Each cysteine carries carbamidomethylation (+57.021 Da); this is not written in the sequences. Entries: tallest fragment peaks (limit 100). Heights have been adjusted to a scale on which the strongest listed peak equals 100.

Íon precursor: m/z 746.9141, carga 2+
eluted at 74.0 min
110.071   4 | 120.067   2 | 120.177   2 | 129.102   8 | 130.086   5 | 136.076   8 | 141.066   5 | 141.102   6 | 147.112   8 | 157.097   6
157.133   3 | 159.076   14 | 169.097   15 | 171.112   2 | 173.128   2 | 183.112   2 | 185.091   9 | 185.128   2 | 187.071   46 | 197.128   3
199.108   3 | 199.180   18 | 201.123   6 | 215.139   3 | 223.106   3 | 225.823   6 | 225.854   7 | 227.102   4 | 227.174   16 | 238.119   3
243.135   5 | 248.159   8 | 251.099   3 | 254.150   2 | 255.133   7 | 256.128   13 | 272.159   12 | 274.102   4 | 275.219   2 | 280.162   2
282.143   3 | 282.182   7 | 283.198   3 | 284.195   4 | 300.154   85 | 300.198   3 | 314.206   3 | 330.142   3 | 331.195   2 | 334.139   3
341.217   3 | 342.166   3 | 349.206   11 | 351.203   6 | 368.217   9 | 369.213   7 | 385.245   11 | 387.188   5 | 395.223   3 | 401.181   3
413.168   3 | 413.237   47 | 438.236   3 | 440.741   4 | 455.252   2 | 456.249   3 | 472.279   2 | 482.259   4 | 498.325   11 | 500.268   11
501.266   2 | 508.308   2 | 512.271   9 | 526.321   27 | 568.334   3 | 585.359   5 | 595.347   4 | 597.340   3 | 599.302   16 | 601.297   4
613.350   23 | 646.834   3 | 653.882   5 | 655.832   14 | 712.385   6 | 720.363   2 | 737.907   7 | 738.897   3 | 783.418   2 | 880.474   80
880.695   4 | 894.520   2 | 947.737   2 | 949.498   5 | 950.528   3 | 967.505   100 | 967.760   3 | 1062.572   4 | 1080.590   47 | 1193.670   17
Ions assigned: {"129.10": "y1-H2O+", "130.09": "y1-NH3+", "136.08": "imm Y", "141.10": "internal PA-CO", "147.11": "y1+", "157.10": "internal SP-CO", "157.13": "internal AL-CO", "159.08": "a2+", "169.10": "internal PA", "173.13": "internal LS-CO", "183.11": "internal LS-H2O", "185.09": "internal SP", "185.13": "internal AL", "187.07": "b2+", "199.18": "internal IL-CO", "201.12": "internal LS", "215.14": "internal EI-CO", "227.17": "internal IL", "238.12": "internal SPA-H2O", "243.14": "internal EI", "248.16": "y2+", "256.13": "internal SPA", "272.16": "a3+", "282.14": "b3-H2O+", "282.18": "internal PAL", "300.15": "b3+", "314.21": "internal LLS", "331.20": "y3-H2O+", "349.21": "y3+", "369.21": "internal LSPA", "385.25": "a4+", "395.22": "b4-H2O+", "413.24": "b4+", "440.74": "y8++", "498.33": "a5+", "508.31": "b5-H2O+", "512.27": "y4+", "526.32": "b5+", "585.36": "a6+", "595.35": "b6-H2O+", "597.34": "y11++", "599.30": "y5+", "613.35": "b6+", "653.88": "y12++", "712.39": "y6+", "737.91": "parent-H2O++", "783.42": "y7+", "880.47": "y8+", "894.52": "b9+", "949.50": "y9-H2O+", "967.51": "y9+", "1062.57": "y10-H2O+", "1080.59": "y10+", "1193.67": "y11+"}
Possible sequences:
1) GEILLSPALSYTTK 0.99
Modifications: none
Molecular formula: C68H113N15O22
Precursor mass error: -3.2 ppm
Explained intensity: 81%
Backbone bonds with an ion: 12 of 13
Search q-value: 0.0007
Protein's organism: Homo sapiens
Neutral mass: 1491.814 Da
Specificity: one end was not made by the enzyme
Residues whose order the peaks leave open: G1-E2

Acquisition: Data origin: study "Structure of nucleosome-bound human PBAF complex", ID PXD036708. Source species: Homo sapiens. The sample: strain: Expi293F; material: purified recombinant PBAF complex bound to acetylated nucleosome; treatment: DSS cross-linking with ADP-BeF3. Protease used: trypsin. Acquisition: HCD on Q Exactive.